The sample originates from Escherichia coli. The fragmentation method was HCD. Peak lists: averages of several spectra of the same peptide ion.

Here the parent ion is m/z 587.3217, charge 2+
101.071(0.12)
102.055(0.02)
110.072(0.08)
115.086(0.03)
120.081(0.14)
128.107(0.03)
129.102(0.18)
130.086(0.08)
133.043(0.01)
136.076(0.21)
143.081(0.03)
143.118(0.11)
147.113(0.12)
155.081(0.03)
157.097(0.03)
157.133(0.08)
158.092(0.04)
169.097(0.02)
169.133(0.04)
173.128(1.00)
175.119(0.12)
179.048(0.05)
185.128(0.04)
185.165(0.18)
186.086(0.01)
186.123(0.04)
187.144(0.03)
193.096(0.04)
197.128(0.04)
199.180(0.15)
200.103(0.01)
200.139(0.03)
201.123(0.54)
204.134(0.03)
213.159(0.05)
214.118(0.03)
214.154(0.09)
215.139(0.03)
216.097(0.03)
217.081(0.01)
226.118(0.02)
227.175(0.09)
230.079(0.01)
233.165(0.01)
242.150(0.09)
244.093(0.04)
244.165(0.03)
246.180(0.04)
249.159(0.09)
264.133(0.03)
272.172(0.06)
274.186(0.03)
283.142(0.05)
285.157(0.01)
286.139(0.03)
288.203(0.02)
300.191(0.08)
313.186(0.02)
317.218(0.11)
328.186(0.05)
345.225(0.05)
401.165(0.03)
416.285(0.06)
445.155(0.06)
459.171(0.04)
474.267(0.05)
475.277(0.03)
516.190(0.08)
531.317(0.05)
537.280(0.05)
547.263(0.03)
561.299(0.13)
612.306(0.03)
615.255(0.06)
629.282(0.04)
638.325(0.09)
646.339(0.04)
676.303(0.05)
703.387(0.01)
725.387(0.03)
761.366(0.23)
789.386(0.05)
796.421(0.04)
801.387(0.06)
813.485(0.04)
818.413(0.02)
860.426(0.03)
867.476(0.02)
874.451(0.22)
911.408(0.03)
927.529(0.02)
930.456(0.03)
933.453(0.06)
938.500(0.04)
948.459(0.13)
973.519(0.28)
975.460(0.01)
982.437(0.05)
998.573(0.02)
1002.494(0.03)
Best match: TVVIDDDVAVK, probability 99%
Elemental formula: C51H88N12O19; Theoretical neutral mass: 1172.6289 Da; Share of listed intensity explained: 45%; Source protein: PEP-dependent dihydroxyacetone kinase, dihydroxyacetone-binding subunit DhaK (dhaK, P76015); Residues: 129-139
Annotation:
129.102  y1-H2O
130.086  y1-NH3
147.113  y1
173.128  a2
201.123  b2
246.180  y2
286.139  internal DVA
300.191  b3
317.218  y3
328.186  internal VID
401.165  internal DDVA
416.285  y4
445.155  internal DDDV
459.171  internal IDDD
531.317  y5
646.339  y6
761.366  y7
874.451  y8
973.519  y9